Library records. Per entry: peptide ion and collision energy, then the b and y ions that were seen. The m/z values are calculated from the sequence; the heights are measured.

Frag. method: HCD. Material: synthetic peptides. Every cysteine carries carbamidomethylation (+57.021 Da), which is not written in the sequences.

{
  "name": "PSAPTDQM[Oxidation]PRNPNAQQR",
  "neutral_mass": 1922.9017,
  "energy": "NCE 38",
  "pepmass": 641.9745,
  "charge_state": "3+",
  "mzs": [175.1190, 185.0921, 256.1292, 414.2096, 540.7865, 678.3335, 713.3689, 786.3708, 834.8972, 870.4157, 913.9318],
  "intensities": [29, 81, 22, 15, 29, 44, 23, 37, 100, 22, 59],
  "ann": ["y1", "b2", "b3", "y7 2+", "y9 2+", "y11 2+", "y6", "y13 2+", "y14 2+", "y15 2+", "y16 2+"]
}

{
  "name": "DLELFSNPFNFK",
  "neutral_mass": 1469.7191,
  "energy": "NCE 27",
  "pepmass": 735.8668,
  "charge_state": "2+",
  "mzs": [147.1128, 229.1183, 294.1812, 358.1609, 408.2242, 471.2449, 557.2900, 618.3134, 652.3453, 766.3882, 853.4203, 1000.4887, 1113.5728, 1242.6154],
  "intensities": [17, 66, 14, 100, 10, 31, 8, 11, 42, 25, 69, 96, 44, 16],
  "ann": ["y1", "b2", "y2", "b3", "y3", "b4", "y9 2+", "b5", "y5", "y6", "y7", "y8", "y9", "y10"]
}

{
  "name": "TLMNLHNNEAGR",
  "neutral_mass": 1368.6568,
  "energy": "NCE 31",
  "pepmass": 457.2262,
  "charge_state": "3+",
  "mzs": [175.1190, 215.1390, 232.1404, 303.1775, 399.1861, 432.2201, 455.7281, 512.7496, 546.2631, 578.2698, 634.8118, 660.3060, 797.3649, 910.4490, 1024.4918],
  "intensities": [4, 24, 3, 10, 43, 5, 19, 25, 12, 100, 15, 47, 37, 10, 6],
  "ann": ["y1", "b2", "y2", "y3", "y7 2+", "y4", "y8 2+", "y9 2+", "y5", "y10 2+", "y11 2+", "y6", "y7", "y8", "y9"]
}

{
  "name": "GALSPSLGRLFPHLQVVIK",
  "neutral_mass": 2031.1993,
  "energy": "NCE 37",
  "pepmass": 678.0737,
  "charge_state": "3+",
  "mzs": [129.0659, 147.1128, 242.1499, 260.1969, 329.1819, 359.2653, 458.3337, 467.2976, 586.3923, 667.3724, 699.4763, 723.9144, 787.9437, 803.9932, 836.5353, 852.5196, 896.0356, 933.5880, 952.5574, 952.5776, 1099.6259],
  "intensities": [23, 71, 86, 52, 22, 24, 23, 11, 25, 100, 25, 21, 9, 28, 14, 98, 49, 30, 14, 14, 10],
  "ann": ["b2", "y1", "b3", "y2", "b4", "y3", "y4", "y8 2+", "y5", "b13 2+", "y6", "b14 2+", "b15 2+", "y14 2+", "y7", "y15 2+", "y16 2+", "y8", "b10", "y17 2+", "b11"]
}

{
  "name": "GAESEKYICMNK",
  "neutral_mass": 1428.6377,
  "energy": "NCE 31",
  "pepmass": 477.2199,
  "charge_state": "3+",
  "mzs": [129.0659, 147.1128, 258.1085, 261.1557, 276.6171, 333.1591, 392.1962, 414.6908, 478.7383, 543.2595, 552.2269, 586.7756, 602.2780, 651.2969, 665.3109, 765.3414, 828.3743, 878.4254, 956.4692, 1085.5118],
  "intensities": [84, 32, 10, 38, 4, 3, 32, 5, 31, 13, 100, 79, 6, 71, 49, 22, 65, 4, 18, 2],
  "ann": ["b2", "y1", "b3", "y2", "y4 2+", "y5 2+", "y3", "y6 2+", "y7 2+", "y8 2+", "y4", "y9 2+", "b6", "y10 2+", "y5", "b7", "y6", "b8", "y7", "y8"]
}

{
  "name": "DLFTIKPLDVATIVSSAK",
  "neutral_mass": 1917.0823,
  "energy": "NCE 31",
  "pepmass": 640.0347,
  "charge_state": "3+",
  "mzs": [147.1128, 218.1499, 229.1183, 305.1819, 353.2107, 376.1867, 392.2140, 477.2344, 491.2824, 522.2922, 571.8264, 590.3184, 600.8453, 604.3665, 657.8688, 664.8928, 705.4141, 721.4349, 771.9587, 776.4512, 815.4662, 845.4929, 875.5197, 990.5466, 1043.5771, 1200.6835],
  "intensities": [9, 6, 63, 10, 11, 24, 37, 11, 91, 10, 6, 5, 8, 53, 6, 34, 100, 9, 28, 64, 20, 74, 11, 8, 55, 68],
  "ann": ["y1", "y2", "b2", "y3", "y7 2+", "b3", "y4", "b4", "y5", "b9 2+", "b10 2+", "b5", "y12 2+", "y6", "b12 2+", "y13 2+", "y7", "y14 2+", "y15 2+", "y8", "b7", "y16 2+", "y9", "y10", "b9", "y12"]
}

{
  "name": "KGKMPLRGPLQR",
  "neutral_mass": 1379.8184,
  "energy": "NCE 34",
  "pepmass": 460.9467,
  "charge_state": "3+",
  "mzs": [175.1190, 186.1237, 257.1608, 303.1775, 314.2187, 416.2616, 468.7905, 513.3143, 534.3108, 570.3358, 598.3582, 626.8690, 1078.6554],
  "intensities": [35, 6, 1, 2, 1, 6, 20, 1, 19, 7, 20, 100, 1],
  "ann": ["y1", "b2", "y4 2+", "y2", "b3", "y3", "y8 2+", "y4", "y9 2+", "y5", "y10 2+", "y11 2+", "b10"]
}

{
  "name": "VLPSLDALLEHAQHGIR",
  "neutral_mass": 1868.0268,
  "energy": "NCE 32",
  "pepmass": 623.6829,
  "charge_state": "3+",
  "mzs": [175.1190, 213.1598, 345.2245, 409.7226, 474.2439, 482.2834, 530.7859, 587.3280, 610.3420, 622.8466, 680.3600, 681.3791, 736.9020, 780.4181, 809.4767, 818.4380, 828.9445, 885.4865, 947.4806, 1060.5647, 1173.6487, 1244.6858],
  "intensities": [6, 20, 6, 8, 2, 8, 9, 10, 8, 21, 27, 18, 36, 58, 4, 22, 100, 2, 20, 20, 6, 2],
  "ann": ["y1", "b2", "y3", "y7 2+", "y8 2+", "y4", "y9 2+", "y10 2+", "y5", "y11 2+", "y12 2+", "y6", "y13 2+", "y14 2+", "b8", "y7", "y15 2+", "y16 2+", "y8", "y9", "y10", "y11"]
}

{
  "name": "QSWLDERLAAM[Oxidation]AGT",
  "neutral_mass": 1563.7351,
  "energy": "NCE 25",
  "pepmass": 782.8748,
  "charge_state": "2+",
  "mzs": [120.0655, 177.0870, 216.0979, 248.1241, 395.1595, 402.1772, 466.1966, 515.2612, 537.2337, 550.2802, 585.7988, 630.2882, 650.3178, 659.3165, 675.3295, 694.8350, 723.3457, 759.3308, 806.4189, 915.4319, 935.4615, 1028.5160, 1050.4884, 1099.5531, 1163.5725, 1170.5902, 1317.6256, 1349.6519, 1436.6838],
  "intensities": [10, 12, 46, 10, 37, 41, 46, 18, 8, 5, 28, 13, 63, 100, 14, 64, 54, 5, 17, 11, 36, 22, 72, 68, 51, 37, 17, 38, 6],
  "ann": ["y1", "y2", "b2", "y3", "y4", "b3", "y5", "b4", "y6", "b9 2+", "b10 2+", "b5", "y7", "b11 2+", "y12 2+", "b12 2+", "b13 2+", "b6", "y8", "b7", "y9", "b8", "y10", "b9", "y11", "b10", "b11", "y12", "y13"]
}

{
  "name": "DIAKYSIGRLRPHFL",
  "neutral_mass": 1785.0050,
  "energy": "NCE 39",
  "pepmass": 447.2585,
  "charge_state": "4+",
  "mzs": [132.1019, 229.1183, 279.1703, 300.1554, 416.2292, 453.5946, 457.6016, 496.2929, 498.2985, 503.2879, 513.2820, 519.9719, 554.8405, 598.3566, 637.3724, 669.3831, 679.8882, 685.8988, 743.9357, 754.4282, 779.4543, 782.4672],
  "intensities": [19, 21, 9, 2, 2, 1, 1, 3, 7, 3, 5, 1, 7, 34, 1, 2, 100, 2, 9, 1, 3, 3],
  "ann": ["y1", "b2", "y2", "b3", "y3", "y11 3+", "b12 3+", "y12 3+", "y8 2+", "b13 3+", "y4", "y13 3+", "y9 2+", "y10 2+", "b11 2+", "y5", "y11 2+", "b12 2+", "y12 2+", "b13 2+", "y13 2+", "y6"]
}

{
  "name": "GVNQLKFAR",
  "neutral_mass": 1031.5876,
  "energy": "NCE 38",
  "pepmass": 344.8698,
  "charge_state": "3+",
  "mzs": [157.0972, 175.1190, 246.1561, 261.1634, 317.7054, 393.2245, 394.2267, 438.7561, 521.3195, 634.4035, 762.4621],
  "intensities": [15, 78, 31, 7, 5, 100, 17, 2, 86, 72, 8],
  "ann": ["b2", "y1", "y2", "y4 2+", "y5 2+", "y3", "b7 2+", "y7 2+", "y4", "y5", "y6"]
}

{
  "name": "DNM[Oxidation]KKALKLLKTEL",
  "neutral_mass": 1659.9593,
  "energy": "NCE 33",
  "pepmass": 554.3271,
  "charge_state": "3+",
  "mzs": [132.1019, 230.0771, 261.1445, 352.6734, 358.7313, 362.1922, 377.1125, 409.2155, 422.7787, 473.2629, 490.2871, 514.8394, 529.8050, 578.8868, 586.3470, 603.3712, 633.3025, 642.9343, 650.3945, 700.9183, 704.3396, 716.4520, 716.4553, 765.4396, 817.4236, 844.5502],
  "intensities": [100, 37, 8, 9, 7, 16, 13, 9, 26, 51, 54, 10, 24, 15, 24, 58, 8, 18, 23, 6, 10, 63, 63, 20, 13, 18],
  "ann": ["y1", "b2", "y2", "b6 2+", "y6 2+", "y3", "b3", "b7 2+", "y7 2+", "b8 2+", "y4", "y9 2+", "b9 2+", "y10 2+", "b10 2+", "y5", "b5", "y11 2+", "b11 2+", "b12 2+", "b6", "y12 2+", "y6", "b13 2+", "b7", "y7"]
}

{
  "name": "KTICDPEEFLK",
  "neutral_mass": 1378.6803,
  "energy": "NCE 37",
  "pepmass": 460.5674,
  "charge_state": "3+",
  "mzs": [147.1128, 204.1363, 230.1499, 252.1360, 260.1969, 343.2340, 381.7053, 407.2653, 536.3079, 618.2916, 665.3505, 762.4033],
  "intensities": [100, 3, 29, 6, 64, 59, 43, 38, 56, 82, 54, 58],
  "ann": ["y1", "y3 2+", "b2", "b4 2+", "y2", "b3", "y6 2+", "y3", "y4", "b5", "y5", "y6"]
}

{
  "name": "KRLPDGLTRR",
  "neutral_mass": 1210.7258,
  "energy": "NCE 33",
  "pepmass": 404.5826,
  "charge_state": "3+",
  "mzs": [166.1137, 175.1190, 285.2033, 301.6903, 407.7301, 432.2677, 464.2722, 610.3671],
  "intensities": [3, 52, 6, 100, 13, 5, 12, 32],
  "ann": ["y2 2+", "y1", "b2", "y5 2+", "y7 2+", "y3", "y8 2+", "b5"]
}